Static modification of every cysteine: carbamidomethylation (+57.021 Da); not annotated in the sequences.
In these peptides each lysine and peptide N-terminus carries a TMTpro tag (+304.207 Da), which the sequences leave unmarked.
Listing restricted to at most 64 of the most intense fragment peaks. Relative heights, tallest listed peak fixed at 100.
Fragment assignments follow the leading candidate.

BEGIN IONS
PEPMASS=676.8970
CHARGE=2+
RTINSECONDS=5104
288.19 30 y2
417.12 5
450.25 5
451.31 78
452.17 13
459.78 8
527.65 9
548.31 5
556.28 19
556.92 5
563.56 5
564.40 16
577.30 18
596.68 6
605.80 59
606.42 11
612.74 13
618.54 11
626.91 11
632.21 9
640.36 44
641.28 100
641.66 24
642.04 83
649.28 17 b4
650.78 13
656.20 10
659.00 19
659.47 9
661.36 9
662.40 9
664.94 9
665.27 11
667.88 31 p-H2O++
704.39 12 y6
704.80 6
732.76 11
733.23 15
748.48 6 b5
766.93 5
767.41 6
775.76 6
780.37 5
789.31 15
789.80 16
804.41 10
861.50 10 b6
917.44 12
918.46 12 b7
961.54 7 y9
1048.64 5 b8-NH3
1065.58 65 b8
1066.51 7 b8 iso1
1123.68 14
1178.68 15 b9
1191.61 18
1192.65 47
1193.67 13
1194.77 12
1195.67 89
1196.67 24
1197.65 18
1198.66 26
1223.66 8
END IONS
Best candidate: SGAEVLGFLR [near certain]
Mods: only the fixed ones | Calculated mass: 1351.7784 Da | Precursor error: +0.7 ppm | Intensity explained: 18% | Bond coverage: 7 of 9 | Observed mass: 1351.779 Da

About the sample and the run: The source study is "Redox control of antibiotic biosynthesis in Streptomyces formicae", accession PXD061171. Sample organism: Streptomyces formicae. The sample: material: whole-cell biomass; medium: SFM agar; time: 5 days growth. Cleavage enzyme: trypsin. Mass spectrometer: Orbitrap Eclipse. Fragmentation method: CID. The fragment scans are low resolution (about ±0.5 m/z).